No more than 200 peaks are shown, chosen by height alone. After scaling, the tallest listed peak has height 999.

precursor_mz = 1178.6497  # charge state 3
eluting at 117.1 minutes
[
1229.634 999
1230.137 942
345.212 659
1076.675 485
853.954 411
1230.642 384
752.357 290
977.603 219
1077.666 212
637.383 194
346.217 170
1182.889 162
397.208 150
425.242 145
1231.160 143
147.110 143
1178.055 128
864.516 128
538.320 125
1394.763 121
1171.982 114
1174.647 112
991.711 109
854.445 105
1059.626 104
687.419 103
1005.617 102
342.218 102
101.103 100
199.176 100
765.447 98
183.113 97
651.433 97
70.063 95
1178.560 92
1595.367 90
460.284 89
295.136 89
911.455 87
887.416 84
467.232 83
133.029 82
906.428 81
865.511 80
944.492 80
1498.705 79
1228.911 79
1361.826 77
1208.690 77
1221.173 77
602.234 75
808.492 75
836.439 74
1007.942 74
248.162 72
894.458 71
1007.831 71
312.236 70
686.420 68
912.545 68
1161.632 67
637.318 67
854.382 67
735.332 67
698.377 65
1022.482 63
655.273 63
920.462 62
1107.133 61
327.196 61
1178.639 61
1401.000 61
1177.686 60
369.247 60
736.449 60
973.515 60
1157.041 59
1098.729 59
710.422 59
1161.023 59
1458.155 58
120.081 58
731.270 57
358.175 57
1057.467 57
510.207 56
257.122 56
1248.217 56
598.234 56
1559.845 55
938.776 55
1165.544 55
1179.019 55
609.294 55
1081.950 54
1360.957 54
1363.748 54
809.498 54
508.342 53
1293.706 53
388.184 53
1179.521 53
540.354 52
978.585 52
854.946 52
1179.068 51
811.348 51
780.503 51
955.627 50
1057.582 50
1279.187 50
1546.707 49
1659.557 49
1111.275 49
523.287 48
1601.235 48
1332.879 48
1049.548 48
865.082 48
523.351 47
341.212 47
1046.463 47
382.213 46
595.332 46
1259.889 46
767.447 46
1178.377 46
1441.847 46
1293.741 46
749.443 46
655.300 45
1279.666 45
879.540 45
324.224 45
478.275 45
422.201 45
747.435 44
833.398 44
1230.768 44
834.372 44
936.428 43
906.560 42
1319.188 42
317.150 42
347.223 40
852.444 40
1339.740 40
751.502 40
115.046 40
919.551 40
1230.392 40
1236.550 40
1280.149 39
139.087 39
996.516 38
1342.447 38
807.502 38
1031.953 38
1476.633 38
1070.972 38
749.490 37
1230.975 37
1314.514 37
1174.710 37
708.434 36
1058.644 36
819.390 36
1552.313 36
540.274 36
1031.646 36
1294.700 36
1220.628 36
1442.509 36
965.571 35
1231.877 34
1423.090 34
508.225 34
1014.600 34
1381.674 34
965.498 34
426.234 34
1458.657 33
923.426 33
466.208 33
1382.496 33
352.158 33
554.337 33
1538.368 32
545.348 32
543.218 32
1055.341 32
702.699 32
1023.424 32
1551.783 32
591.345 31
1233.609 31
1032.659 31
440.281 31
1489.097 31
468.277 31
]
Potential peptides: {"VGLVAPIDVIVPPGNTGLDPSQTSFFQVLNIPTK": "probable, 90%"}
Modified residues: none
Formula: C163H261N39O48
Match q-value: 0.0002
Residues whose order the peaks leave open: V1-V4, P6-D8, P12-N15, G17-L18, P20-Q22, S24-F25, Q27-I31
Interpreted peaks: 70.063 Imm-P, 120.081 Imm-F, 139.087 b2-H2O, 147.110 y1, 248.162 y2, 327.196 y3-H2O, 345.212 y3, 346.217 y3 M+1, 347.223 y3 M+2, 369.247 b4, 397.208 int. APID, 426.234 int. NIPT, 440.281 b5, 538.320 int. PIDVI, 540.274 int. PGNTGL, 554.337 y5-H2O, 595.332 y10-NH3++, 747.435 b8-H2O, 765.447 b8, 853.954 y15++, 864.516 b9, 911.455 y16++, 912.545 y8, 977.603 b10, 996.516 y18++, 1058.644 b11-H2O, 1059.626 y9, 1076.675 b11, 1178.639 prec+++, 1220.628 y23-H2O++, 1229.634 y23++, 1230.137 y23++ M+1, 1230.642 y23++ M+2, 1279.187 y24++, 1293.706 y11, 1294.700 y11 M+1, 1394.763 y12, 1441.847 b15

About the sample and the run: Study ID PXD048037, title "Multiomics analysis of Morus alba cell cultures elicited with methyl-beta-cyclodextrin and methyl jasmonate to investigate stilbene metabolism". The sample was taken from Morus alba. Sample conditions: material: suspension culture cells; extract: total protein, phenol extraction, tryptic digest; time: 72 h. Proteins were cut into peptides with trypsin. Mass spectrometer 6550 iFunnel Q-TOF LC/MS, fragmentation CID.